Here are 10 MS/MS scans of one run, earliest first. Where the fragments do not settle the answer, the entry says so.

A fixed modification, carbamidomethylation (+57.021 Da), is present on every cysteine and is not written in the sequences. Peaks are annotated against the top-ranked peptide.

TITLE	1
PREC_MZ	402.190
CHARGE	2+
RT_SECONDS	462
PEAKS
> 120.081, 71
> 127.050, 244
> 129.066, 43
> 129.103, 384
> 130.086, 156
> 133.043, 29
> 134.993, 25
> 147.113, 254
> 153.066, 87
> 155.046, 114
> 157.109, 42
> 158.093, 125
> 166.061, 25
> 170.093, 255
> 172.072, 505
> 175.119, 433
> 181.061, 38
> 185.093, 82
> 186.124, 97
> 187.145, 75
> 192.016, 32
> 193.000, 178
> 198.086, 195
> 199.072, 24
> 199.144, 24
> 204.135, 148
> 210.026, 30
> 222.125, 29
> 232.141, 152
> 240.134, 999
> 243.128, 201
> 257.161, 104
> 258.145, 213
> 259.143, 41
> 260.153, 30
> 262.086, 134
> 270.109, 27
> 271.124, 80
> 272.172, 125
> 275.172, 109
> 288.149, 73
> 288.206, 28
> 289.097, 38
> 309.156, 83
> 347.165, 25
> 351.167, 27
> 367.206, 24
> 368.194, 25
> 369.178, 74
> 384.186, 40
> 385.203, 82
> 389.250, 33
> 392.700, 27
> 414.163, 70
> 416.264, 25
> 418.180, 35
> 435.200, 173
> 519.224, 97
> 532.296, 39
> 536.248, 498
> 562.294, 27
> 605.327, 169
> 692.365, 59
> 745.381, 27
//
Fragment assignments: 147.113 y1 +K, 275.172 y2 +Q, 435.200 y3 +C, 536.248 y4 +T, 155.046 b2 +N[Ammonia-loss]G, 369.178 b4 +IT, 129.103 y1-H2O, 130.086 y1-NH3, 257.161 y2-H2O, 258.145 y2-NH3, 418.180 y3-NH3, 519.224 y4-NH3, 351.167 b4-H2O, 127.050 a2, 240.134 a3, 133.043 C(cam) immonium
Leading candidate: N[Ammonia-loss]GITCQK
Probability: 0.55
Runners-up: something unlisted (0.45)

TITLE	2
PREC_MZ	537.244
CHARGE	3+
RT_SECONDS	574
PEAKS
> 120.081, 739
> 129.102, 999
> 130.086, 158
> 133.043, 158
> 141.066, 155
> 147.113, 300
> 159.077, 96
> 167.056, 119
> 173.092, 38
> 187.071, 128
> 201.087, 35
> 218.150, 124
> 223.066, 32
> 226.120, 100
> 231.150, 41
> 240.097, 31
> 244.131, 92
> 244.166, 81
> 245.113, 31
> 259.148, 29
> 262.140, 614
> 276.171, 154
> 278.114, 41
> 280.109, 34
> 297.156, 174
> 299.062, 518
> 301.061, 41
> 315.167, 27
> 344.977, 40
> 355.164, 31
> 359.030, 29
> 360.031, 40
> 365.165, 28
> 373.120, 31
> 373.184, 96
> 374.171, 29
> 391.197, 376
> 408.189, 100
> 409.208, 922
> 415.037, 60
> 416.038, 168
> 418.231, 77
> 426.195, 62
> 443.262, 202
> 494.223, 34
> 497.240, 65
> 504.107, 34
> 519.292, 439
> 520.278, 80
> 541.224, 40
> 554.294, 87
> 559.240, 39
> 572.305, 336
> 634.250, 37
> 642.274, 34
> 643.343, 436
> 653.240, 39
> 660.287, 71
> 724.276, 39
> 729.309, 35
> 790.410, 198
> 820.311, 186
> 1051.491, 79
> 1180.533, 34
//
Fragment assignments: 147.113 y1 +K, 443.262 y4 +E[Dehydrated]GK, 572.305 y5 +E, 643.343 y6 +A, 790.410 y7 +F, 1051.491 y9 +TC, 1180.533 y10 +E, 187.071 b2 +AD, 559.240 b5 +DKE, 660.287 b6 +T, 820.311 b7 +C, 129.102 y1-H2O, 130.086 y1-NH3, 554.294 y5-H2O, 541.224 b5-H2O, 642.274 b6-H2O, 159.077 a2, 297.156 internal-E[Dehydrated]GK, 120.081 F immonium, 133.043 C(cam) immonium
Leading candidate: ADDKETCFAEE[Dehydrated]GKK
Probability: 0.75
Runners-up: ADDKETCFAE[Dehydrated]EGKK (0.15)
The doubt is over which residue is modified.

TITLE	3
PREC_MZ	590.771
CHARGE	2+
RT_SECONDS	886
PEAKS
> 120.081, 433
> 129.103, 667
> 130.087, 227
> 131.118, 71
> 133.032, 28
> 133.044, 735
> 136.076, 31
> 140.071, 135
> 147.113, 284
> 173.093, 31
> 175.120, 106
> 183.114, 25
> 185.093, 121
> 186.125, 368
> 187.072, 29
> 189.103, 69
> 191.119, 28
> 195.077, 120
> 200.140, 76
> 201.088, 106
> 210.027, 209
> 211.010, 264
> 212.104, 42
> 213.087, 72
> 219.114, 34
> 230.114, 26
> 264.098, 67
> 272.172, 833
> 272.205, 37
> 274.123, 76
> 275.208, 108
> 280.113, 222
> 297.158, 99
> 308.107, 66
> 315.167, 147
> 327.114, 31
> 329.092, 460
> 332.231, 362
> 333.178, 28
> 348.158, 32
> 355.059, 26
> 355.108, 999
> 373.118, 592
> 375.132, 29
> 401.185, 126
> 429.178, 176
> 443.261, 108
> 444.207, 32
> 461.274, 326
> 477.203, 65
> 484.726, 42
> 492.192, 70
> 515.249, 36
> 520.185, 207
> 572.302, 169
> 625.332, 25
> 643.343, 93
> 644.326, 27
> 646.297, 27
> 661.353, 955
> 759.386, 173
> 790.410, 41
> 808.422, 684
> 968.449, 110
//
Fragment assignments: 147.113 y1 +K, 275.208 y2 +K, 332.231 y3 +G, 461.274 y4 +E, 661.353 y6 +AE, 808.422 y7 +F, 968.449 y8 +C, 484.726 y8(2+), 213.087 b2 +[Glu->pyro-Glu]-ET, 373.118 b3 +C, 520.185 b4 +F, 129.103 y1-H2O, 130.087 y1-NH3, 443.261 y4-H2O, 572.302 y5-H2O, 643.343 y6-H2O, 644.326 y6-NH3, 790.410 y7-H2O, 195.077 b2-H2O, 355.108 b3-H2O, 185.093 a2, 492.192 a4, 173.093 internal-AE-CO, 186.125 internal-GK, 187.072 internal-EG, 191.119 internal-FA-CO, 201.088 internal-AE, 219.114 internal-FA, 280.113 internal-CF-CO, 297.158 internal-EGK-H2O, 308.107 internal-CF, 315.167 internal-EGK, 348.158 internal-FAE, 444.207 internal-EEGK, 477.203 internal-FAEE, 120.081 F immonium, 133.044 C(cam) immonium
Leading candidate: [Glu->pyro-Glu]-ETCFAEEGKK
Probability: 0.75
Runners-up: something unlisted (0.25)

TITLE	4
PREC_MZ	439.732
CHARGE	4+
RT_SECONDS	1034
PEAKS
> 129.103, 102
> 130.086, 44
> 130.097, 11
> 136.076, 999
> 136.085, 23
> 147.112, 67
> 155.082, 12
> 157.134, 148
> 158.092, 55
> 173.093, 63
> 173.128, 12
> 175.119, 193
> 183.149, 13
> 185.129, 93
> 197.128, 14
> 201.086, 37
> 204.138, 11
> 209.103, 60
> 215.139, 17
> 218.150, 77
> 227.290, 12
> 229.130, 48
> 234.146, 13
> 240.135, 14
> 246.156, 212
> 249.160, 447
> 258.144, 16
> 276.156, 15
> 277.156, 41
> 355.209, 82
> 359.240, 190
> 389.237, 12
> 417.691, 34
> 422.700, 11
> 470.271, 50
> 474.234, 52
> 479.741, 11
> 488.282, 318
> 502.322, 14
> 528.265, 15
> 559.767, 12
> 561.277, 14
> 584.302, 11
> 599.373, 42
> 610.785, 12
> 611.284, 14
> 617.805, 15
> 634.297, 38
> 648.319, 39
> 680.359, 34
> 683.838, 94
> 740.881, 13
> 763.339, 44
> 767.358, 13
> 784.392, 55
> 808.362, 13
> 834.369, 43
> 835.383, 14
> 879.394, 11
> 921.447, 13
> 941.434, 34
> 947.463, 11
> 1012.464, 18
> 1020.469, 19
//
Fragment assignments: 147.112 y1 +K, 634.297 b6, 763.339 b7 +E, 834.369 b8 +A, 417.691 b8(2+), 947.463 b9 +L, 474.234 b9(2+), 129.103 y1-H2O, 130.086 y1-NH3
Leading candidate: SRMTASEALQHPWLK with an M+1 precursor
Probability: 0.45
Runners-up: something unlisted (0.55)

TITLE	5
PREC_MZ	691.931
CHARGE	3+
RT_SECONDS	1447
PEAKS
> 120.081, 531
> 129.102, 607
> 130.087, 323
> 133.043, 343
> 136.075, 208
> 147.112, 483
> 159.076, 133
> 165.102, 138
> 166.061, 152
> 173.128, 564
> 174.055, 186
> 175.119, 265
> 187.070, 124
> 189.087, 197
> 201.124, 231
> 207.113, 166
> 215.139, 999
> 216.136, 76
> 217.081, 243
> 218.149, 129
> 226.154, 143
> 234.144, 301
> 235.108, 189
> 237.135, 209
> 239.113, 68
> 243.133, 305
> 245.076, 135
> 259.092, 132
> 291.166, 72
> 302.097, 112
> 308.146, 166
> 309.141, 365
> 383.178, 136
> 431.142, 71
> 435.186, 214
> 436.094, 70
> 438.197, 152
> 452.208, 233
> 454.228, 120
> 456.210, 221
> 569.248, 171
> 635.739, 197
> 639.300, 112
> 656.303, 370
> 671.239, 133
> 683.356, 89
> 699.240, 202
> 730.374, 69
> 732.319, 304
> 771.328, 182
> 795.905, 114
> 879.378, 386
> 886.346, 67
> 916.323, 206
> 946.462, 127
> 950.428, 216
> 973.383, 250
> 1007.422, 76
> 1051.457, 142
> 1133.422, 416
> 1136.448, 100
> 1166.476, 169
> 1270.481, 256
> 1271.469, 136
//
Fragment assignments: 147.112 y1 +K, 234.144 y2 +S, 452.208 y3 +W[Dioxidation], 656.303 y5 +GF, 771.328 y6 +D, 886.346 y7 +D, 973.383 y8 +S, 1133.422 y9 +C, 1270.481 y10 +H, 635.739 y10(2+), 916.323 y15(2+), 243.133 b2 +IE, 129.102 y1-H2O, 130.087 y1-NH3, 216.136 y2-H2O, 435.186 y3-NH3, 215.139 a2, 302.097 internal-EGD, 431.142 internal-EGDE, 120.081 F immonium, 133.043 C(cam) immonium
Leading candidate: IEGDEEMHCSDDGFW[Dioxidation]SK
Probability: 0.90
Calculated monoisotopic mass: 2072.7728 Da
Backbone bonds with an ion: 10 of 16
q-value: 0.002
Order not fixed by the main ion series: I1-E2, G3-M7, G13-F14

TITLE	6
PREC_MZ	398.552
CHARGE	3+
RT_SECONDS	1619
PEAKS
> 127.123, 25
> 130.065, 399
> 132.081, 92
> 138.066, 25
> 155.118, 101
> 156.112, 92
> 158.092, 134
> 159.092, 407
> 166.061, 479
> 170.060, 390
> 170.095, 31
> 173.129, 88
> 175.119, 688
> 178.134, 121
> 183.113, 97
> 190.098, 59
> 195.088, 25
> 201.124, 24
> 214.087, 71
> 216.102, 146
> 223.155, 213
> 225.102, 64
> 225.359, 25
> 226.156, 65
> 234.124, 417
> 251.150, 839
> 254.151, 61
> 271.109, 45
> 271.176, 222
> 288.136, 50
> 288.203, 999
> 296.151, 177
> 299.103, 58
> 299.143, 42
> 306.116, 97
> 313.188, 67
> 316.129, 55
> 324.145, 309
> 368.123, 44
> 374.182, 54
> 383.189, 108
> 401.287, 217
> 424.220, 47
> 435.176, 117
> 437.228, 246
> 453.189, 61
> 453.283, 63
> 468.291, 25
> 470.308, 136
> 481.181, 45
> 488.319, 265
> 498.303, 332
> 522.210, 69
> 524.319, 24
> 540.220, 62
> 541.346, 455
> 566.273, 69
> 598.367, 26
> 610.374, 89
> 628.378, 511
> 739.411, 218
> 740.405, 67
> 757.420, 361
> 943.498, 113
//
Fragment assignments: 175.119 y1 +R, 288.203 y2 +L, 401.287 y3 +L, 470.308 y4 +S[Dehydrated], 541.346 y5 +A, 271.176 y5(2+), 628.378 y6 +S, 757.420 y7 +E, 943.498 y8 +W, 251.150 b2 +IH, 437.228 b3 +W, 566.273 b4 +E, 158.092 y1-NH3, 453.283 y4-NH3, 524.319 y5-NH3, 739.411 y7-H2O, 223.155 a2, 155.118 internal-S[Dehydrated]L-CO, 183.113 internal-S[Dehydrated]L, 254.151 internal-AS[Dehydrated]L, 288.136 internal-WE-CO, 296.151 internal-HW-CO, 316.129 internal-WE, 324.145 internal-HW, 435.176 internal-HWE-H2O, 453.189 internal-HWE, 540.220 internal-HWES, 159.092 W immonium
Leading candidate: IHWESAS[Dehydrated]LLR
Probability: 0.85
Runners-up: something unlisted (0.15)
Calculated monoisotopic mass: 1192.6353 Da
Backbone bonds with an ion: 8 of 9
Order not fixed by the main ion series: I1-H2

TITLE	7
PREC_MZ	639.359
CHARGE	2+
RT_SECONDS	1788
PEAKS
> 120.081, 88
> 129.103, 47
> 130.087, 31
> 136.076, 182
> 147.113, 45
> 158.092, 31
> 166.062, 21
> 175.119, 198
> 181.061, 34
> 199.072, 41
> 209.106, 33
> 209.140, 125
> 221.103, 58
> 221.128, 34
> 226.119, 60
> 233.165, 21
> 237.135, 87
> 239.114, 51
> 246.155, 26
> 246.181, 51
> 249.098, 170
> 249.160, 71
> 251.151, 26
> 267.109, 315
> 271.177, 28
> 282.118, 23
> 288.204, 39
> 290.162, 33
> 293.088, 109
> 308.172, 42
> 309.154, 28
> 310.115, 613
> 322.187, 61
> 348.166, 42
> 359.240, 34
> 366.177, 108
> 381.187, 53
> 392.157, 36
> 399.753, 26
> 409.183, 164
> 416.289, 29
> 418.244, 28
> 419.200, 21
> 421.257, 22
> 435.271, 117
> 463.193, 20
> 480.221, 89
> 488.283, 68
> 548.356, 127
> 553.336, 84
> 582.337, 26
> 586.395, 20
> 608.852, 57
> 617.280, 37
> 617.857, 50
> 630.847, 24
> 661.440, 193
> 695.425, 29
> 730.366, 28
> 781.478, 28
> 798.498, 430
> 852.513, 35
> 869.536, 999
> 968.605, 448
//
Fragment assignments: 175.119 y1 +R, 288.204 y2 +L, 435.271 y3 +F, 548.356 y4 +L, 661.440 y5 +L, 798.498 y6 +H, 399.753 y6(2+), 869.536 y7 +A, 968.605 y8 +V, 553.336 y9(2+) +H, 310.115 b2 +[Carbamyl]-EH, 409.183 b3 +V, 480.221 b4 +A, 617.280 b5 +H, 730.366 b6 +L, 158.092 y1-NH3, 271.177 y2-NH3, 418.244 y3-NH3, 781.478 y6-NH3, 852.513 y7-NH3, 282.118 a2, 381.187 a3, 630.847 p-NH3(2+), 209.140 internal-HV-CO, 237.135 internal-HV, 251.151 internal-HL, 308.172 internal-HVA, 322.187 internal-AHL, 421.257 internal-VAHL, 120.081 F immonium
Leading candidate: [Carbamyl]-EHVAHLLFLR
Probability: 0.90
Calculated monoisotopic mass: 1276.7040 Da
Backbone bonds with an ion: 9 of 9
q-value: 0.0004
Order not fixed by the main ion series: none

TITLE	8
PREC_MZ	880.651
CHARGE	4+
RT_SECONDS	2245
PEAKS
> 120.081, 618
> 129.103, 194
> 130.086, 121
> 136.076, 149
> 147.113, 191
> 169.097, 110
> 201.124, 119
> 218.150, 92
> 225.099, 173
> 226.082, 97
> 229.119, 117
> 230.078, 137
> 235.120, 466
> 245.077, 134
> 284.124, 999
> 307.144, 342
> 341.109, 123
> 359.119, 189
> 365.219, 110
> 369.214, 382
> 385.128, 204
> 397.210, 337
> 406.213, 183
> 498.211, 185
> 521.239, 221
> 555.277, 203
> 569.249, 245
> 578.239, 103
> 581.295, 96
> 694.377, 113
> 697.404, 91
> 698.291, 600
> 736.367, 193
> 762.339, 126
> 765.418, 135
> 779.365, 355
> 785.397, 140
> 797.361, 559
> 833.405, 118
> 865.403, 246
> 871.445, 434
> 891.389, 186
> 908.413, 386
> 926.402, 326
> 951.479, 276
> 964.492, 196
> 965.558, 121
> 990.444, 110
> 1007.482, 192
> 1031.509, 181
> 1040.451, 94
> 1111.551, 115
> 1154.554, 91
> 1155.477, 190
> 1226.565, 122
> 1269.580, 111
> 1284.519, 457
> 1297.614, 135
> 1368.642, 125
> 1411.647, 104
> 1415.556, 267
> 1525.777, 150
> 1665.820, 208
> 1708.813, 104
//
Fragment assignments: no ion series assigned
Leading candidate: no confident match

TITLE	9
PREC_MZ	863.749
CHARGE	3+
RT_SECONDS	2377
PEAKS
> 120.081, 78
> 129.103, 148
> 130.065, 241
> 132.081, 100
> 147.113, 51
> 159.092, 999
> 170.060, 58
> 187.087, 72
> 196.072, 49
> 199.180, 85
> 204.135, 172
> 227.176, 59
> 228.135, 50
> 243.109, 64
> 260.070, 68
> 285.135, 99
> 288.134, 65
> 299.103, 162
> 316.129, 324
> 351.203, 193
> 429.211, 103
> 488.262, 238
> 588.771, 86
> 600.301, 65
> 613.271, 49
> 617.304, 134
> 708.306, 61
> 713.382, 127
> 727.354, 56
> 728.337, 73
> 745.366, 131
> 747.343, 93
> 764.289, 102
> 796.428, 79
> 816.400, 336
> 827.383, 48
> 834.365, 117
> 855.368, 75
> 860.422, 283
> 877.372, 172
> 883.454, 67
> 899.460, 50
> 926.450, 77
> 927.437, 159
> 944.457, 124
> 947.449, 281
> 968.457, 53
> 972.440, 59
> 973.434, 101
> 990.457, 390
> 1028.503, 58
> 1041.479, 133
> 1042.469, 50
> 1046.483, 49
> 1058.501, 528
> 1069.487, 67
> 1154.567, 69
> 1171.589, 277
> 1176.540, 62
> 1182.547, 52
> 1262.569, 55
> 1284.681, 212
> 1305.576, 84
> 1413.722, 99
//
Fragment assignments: 147.113 y1 +K, 204.135 y2 +G, 351.203 y3 +F, 488.262 y4 +H, 617.304 y5 +E, 745.366 y6 +Q, 816.400 y7 +A, 944.457 y8 +Q, 1058.501 y9 +N, 1171.589 y10 +L, 1284.681 y11 +L, 1413.722 y12 +E, 764.289 b7, 877.372 b8 +L, 990.457 b9 +I, 1176.540 b10 +W, 588.771 b10(2+), 1305.576 b11 +E, 129.103 y1-H2O, 727.354 y6-H2O, 728.337 y6-NH3, 926.450 y8-H2O, 927.437 y8-NH3, 1041.479 y9-NH3, 1154.567 y10-NH3, 260.070 b2-H2O, 316.129 b6-H2O(2+), 972.440 b9-H2O, 973.434 b9-NH3, 199.180 internal-LI-CO, 227.176 internal-LI, 228.135 internal-LN, 243.109 internal-NQ, 285.135 internal-HF, 429.211 internal-IWE, 120.081 F immonium, 159.092 W immonium
Leading candidate: [Carbamyl]-SM[Oxidation]GGKEDLIWELLNQAQEHFGK
Probability: 0.90
Calculated monoisotopic mass: 2588.2329 Da
Backbone bonds with an ion: 15 of 21
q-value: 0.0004
Order not fixed by the main ion series: S1-D7

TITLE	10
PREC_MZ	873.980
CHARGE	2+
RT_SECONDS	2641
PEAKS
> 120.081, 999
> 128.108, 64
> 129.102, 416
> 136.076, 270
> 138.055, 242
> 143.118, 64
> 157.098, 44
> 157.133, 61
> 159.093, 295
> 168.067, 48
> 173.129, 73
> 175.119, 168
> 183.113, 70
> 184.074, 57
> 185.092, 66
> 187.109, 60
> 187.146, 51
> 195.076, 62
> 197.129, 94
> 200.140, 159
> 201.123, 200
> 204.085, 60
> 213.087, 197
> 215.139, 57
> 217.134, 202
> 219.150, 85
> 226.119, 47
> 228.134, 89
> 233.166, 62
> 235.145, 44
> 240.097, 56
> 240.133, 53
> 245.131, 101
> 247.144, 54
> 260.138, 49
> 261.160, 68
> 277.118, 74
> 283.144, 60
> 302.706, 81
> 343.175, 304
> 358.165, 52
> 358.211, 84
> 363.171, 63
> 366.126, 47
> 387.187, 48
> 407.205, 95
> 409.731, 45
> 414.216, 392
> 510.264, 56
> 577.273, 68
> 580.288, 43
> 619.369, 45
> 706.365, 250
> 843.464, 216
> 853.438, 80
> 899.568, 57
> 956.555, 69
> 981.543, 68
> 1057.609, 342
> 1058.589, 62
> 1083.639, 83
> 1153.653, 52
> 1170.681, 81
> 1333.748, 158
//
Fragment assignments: 175.119 y1 +R, 843.464 y7, 956.555 y8 +I, 1057.609 y9 +T, 1170.681 y10 +L, 1333.748 y11 +Y, 157.098 b1 +[Carbamyl]-L, 343.175 b2 +W, 414.216 b3 +A, 577.273 b4 +Y, 358.165 y3-NH3, 1153.653 y10-NH3, 129.102 a1, 136.076 Y immonium, 159.093 W immonium
Leading candidate: [Carbamyl]-LWAYLTINQLLAER
Probability: 0.90
Calculated monoisotopic mass: 1745.9465 Da
Backbone bonds with an ion: 8 of 13
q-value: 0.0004
Order not fixed by the main ion series: N8-E13

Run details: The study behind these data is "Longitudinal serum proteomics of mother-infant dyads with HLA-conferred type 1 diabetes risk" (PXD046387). Source species: Homo sapiens. Serum diluted in 8 M urea, reduced (DTT), alkylated (IAA), trypsin digested, SepPak desalted; 500 ng on EASY-nLC 1200 with 40 cm C18 column, Q Exactive HF, data-dependent top-15 HCD. Experimental condition: material: serum; clinical group: HLA-conferred type 1 diabetes risk. Proteolysis was carried out with trypsin. Precursors were fragmented using HCD; instrument: Q Exactive HF.